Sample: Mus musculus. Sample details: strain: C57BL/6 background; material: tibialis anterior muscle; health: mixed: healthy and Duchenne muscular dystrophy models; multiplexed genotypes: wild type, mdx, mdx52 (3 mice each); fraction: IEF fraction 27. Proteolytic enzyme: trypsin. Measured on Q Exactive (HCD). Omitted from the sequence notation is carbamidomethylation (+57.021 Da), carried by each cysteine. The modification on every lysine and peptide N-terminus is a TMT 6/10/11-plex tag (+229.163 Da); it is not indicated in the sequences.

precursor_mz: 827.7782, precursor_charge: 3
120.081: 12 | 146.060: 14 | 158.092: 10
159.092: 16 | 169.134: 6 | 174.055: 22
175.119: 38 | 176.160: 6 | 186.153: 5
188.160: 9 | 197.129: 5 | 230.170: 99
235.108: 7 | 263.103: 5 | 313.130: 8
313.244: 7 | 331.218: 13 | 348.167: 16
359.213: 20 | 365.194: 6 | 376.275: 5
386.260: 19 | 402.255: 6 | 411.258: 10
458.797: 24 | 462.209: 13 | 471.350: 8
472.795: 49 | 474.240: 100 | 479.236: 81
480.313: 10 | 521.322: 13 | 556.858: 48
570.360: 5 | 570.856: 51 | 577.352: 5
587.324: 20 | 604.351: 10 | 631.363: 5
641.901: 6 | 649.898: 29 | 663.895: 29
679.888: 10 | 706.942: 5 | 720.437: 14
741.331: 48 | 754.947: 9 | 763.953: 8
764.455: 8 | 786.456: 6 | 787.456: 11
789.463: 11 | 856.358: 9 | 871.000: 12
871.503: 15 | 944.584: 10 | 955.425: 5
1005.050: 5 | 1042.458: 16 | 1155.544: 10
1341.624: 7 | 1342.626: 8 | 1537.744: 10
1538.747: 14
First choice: EDIKPVWLSVDFDNW[Trp->Kynurenin]R, 0.90
Mods: oxidation to kynurenine on W15
Molecular formula: C109[13C]8H175N25[15N]2O32
Calculated mass: 2480.3106 Da
Intensity explained: 73%
Cleavages seen: 14 of 15
Precursor neutral mass: 2480.313 Da
Marked peaks:
imm F	120.08
y1-NH3	158.09
imm W	159.09
int PV-CO	169.13
y1	175.12
int PV	197.13
whole tag	230.17
int DF-CO	235.11
int DF	263.10
a1	331.22
y2-NH3	348.17
b1	359.21
y2	365.19
y3-NH3	462.21
int IK	471.35
b4 2+	472.80
b2	474.24
y3	479.24
b5 2+	521.32
b6 2+	570.86
b3	587.32
b7 2+	663.90
b8 2+	720.44
y5	741.33
b9-H2O 2+	754.95
b9 2+	763.95
b9 2+ 13C	764.46
y6	856.36
b11 2+	871.00
b11 2+ 13C	871.50
b4	944.58
y7	955.43
y8	1042.46
y9	1155.54
y10	1341.62
y10 13C	1342.63
y12	1537.74
y12 13C	1538.75